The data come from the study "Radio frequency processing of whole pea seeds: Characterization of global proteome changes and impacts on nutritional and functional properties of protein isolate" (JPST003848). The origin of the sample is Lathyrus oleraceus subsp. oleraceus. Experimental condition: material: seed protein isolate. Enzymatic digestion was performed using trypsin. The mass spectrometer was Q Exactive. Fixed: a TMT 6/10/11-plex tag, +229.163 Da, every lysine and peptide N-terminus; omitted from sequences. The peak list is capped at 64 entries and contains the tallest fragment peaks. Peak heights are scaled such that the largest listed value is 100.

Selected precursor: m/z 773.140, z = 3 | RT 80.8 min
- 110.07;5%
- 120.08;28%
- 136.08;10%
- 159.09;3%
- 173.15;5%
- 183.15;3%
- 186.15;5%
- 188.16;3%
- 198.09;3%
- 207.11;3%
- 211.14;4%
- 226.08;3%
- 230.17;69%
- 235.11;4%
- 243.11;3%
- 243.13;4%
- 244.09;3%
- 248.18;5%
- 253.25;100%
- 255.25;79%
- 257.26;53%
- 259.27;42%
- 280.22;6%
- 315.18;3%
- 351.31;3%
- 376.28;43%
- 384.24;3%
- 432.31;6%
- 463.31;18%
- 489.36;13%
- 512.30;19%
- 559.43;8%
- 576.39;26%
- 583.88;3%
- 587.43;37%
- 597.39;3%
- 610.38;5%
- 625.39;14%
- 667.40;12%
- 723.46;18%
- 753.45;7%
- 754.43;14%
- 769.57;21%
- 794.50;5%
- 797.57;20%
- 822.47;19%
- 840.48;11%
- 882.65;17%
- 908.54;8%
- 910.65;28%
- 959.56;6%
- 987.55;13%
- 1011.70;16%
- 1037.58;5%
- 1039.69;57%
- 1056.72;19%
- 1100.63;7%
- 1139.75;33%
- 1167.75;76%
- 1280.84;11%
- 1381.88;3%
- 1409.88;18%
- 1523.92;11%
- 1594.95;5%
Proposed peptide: KPLLEQLENAFSIK
Estimated confidence: almost certain, 99%
Lower-ranked matches: none
Modifications: only the fixed ones
Formula: C99[13C]12H184N21[15N]3O28
Theoretical neutral mass: 2316.4026 Da
Explained intensity: 54%
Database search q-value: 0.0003
Protein's organism: Pisum sativum
Stretches of unproven order: P2-L3
Assigned peaks:
mz,ion
120.08,Imm-F
183.15,internal PL-28
207.11,internal FS-28
211.14,internal PL
226.08,internal EN-18
230.17,cleaved tag
235.11,internal FS
243.13,internal LE
244.09,internal EN
376.28,y(1)
489.36,y(2)
559.43,a(1)
576.39,y(3)
587.43,b(1)
723.46,y(4)
769.57,a(3)
794.50,y(5)
797.57,b(3)
882.65,a(4)
908.54,y(6)
910.65,b(4)
1011.70,a(5)
1037.58,y(7)
1039.69,b(5)
1139.75,a(6)
1167.75,b(6)
1280.84,b(7)
1381.88,a(8)
1409.88,b(8)
1523.92,b(9)
1594.95,b(10)